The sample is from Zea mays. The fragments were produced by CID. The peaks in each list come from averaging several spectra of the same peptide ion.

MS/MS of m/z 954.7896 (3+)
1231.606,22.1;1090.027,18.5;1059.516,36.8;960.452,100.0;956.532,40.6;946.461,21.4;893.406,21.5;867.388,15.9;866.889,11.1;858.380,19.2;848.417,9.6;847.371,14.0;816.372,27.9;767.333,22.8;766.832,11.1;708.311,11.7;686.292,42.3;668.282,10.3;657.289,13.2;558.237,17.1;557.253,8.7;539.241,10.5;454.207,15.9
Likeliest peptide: VEAEEQPEISEAYGVTAVPYFVFC(cam)K - 90%
Modifications: carbamidomethylation on C24
Bonds covered: 6 of 24
Order not shown by the fragments: V1-E5, P7-V15, T16-A17, P19-V22, F23-K25
Peak labels:
1231.606,22.1 [y10];1090.027,18.5 [unassigned];1059.516,36.8 [y8];960.452,100.0 [y7];956.532,40.6 [unassigned];946.461,21.4 [unassigned];893.406,21.5 [unassigned];867.388,15.9 [unassigned];866.889,11.1 [unassigned];858.380,19.2 [unassigned];848.417,9.6 [unassigned];847.371,14.0 [unassigned];816.372,27.9 [unassigned];767.333,22.8 [unassigned];766.832,11.1 [unassigned];708.311,11.7 [unassigned];686.292,42.3 [b6];668.282,10.3 [b6-H2O];657.289,13.2 [unassigned];558.237,17.1 [b5];557.253,8.7 [unassigned];539.241,10.5 [unassigned];454.207,15.9 [y3]